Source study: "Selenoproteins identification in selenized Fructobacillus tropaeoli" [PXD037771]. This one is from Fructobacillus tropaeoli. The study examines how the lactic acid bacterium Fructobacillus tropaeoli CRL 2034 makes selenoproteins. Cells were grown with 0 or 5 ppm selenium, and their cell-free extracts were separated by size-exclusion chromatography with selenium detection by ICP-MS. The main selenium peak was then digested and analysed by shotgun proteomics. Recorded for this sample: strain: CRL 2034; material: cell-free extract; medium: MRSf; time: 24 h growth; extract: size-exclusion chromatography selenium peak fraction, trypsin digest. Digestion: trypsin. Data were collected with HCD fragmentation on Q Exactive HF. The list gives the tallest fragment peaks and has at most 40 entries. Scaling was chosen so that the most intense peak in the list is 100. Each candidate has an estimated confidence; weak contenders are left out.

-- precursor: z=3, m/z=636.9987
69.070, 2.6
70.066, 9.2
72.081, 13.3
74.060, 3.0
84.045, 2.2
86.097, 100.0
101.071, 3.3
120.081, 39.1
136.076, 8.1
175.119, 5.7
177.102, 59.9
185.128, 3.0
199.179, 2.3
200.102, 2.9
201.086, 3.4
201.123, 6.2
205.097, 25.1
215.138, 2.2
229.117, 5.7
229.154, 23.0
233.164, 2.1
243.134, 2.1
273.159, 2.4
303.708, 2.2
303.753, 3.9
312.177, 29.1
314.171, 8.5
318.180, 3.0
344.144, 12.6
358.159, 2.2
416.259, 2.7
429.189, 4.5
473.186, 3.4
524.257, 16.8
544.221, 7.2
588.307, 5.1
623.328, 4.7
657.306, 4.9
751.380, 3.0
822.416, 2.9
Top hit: GFLDDIEAIIAQVPDHR, 99%
Modifications: none
Theoretical neutral mass: 1907.9741 Da
Cleavages seen: 8 of 16
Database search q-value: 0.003
Neutral mass: 1907.974 Da
Cleavage: one end was not made by the enzyme
Identified fragments: imm(P) at 70.066 | imm(V) at 72.081 | imm(E-H2O) at 84.045 | imm(L/I) at 86.097 | imm(Q) at 101.071 | imm(F) at 120.081 | y1 at 175.119 | a2 at 177.102 | int(AI) at 185.128 | int(AQ) at 200.102 | int(EA) at 201.086 | int(LD-CO) at 201.123 | b2 at 205.097 | int(IE-CO) at 215.138 | int(LD) at 229.117 | int(IE) at 243.134 | y2 at 312.177 | int(IEA) at 314.171 | b3 at 318.180 | int(LDD) at 344.144 | int(DIE) at 358.159 | int(DDIE) at 473.186 | y4 at 524.257 | y5 at 623.328 | y6 at 751.380 | y7 at 822.416